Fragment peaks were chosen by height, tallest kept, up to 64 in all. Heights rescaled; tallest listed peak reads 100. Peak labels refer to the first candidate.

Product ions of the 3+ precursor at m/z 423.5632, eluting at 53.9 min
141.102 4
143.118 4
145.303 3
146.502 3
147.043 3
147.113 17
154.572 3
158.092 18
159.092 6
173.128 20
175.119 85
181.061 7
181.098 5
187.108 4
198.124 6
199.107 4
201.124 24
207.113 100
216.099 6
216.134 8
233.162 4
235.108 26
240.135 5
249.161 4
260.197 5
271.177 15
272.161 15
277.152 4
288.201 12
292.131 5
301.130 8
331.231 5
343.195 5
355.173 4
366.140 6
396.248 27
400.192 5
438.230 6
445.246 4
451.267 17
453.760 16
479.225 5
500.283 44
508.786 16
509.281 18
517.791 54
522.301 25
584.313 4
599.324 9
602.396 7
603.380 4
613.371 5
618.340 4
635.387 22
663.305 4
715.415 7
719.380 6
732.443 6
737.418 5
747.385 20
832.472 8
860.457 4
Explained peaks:
y1	175.12
y2	288.20
y3	451.27
y4	522.30
y5	635.39
y6 2+	396.25
y7 2+	453.76
y8 2+	517.79
y9 2+	599.32
b2	235.11
b6	747.39
y1-NH3	158.09
y2-NH3	271.18
y7-NH3 2+	445.25
y8-H2O 2+	508.79
y8-NH3 2+	509.28
a2	207.11
a6	719.38
YL-CO internal	249.16
YL internal	277.15
YQ internal	292.13
QDR internal	400.19
Shortlist:
* AYQDRLAYLR (0.99)
Modifications: none; Formula: C57H89N17O16; Precursor error: +0.4 ppm; Intensity explained: 63%; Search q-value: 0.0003; Observed mass: 1267.668 Da

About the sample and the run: The sample under study is from Equus caballus. Digested with trypsin. Acquired with HCD fragmentation.